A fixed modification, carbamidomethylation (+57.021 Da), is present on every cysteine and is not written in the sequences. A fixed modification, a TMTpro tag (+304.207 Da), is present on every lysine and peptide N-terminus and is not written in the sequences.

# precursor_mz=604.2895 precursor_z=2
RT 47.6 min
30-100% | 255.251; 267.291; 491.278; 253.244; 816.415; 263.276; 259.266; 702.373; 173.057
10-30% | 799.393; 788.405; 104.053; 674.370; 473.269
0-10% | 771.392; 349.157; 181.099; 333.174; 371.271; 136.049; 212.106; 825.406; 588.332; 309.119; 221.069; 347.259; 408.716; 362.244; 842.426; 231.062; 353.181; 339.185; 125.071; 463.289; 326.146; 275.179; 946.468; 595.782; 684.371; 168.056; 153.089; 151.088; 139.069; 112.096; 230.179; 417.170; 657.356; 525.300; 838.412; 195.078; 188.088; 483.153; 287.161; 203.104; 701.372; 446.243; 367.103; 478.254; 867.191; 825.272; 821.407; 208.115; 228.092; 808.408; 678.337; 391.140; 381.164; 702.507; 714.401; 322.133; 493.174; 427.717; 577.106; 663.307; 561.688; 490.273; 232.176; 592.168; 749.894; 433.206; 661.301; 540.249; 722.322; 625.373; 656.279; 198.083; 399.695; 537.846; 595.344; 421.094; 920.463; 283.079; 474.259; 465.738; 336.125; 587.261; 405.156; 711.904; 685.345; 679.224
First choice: GEPNNMAGN - more likely than not
Measured neutral mass: 1206.564 Da
Labelled peaks: {"491.278": "b2", "588.332": "b3", "702.373": "b4", "816.415": "b5", "173.057": "y2-17", "473.269": "b2-18", "684.371": "b4-18", "685.345": "b4-17", "799.393": "b5-17", "463.289": "a2", "595.782": "precursor-17^2", "326.146": "int PNN", "104.053": "imm. M"}

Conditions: Material from Cricetulus griseus was analysed. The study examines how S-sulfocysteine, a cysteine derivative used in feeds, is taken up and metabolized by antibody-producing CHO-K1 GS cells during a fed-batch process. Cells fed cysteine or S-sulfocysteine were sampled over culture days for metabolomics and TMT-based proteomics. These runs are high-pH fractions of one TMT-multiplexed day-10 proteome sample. Sample conditions: run type: fraction series; strain: CHO-K1 GS; material: cells; extract: tryptic peptides, high pH reversed-phase fraction; fraction: fraction 1. The peptides result from digestion with trypsin. Note that the instrument was timsTOF Pro.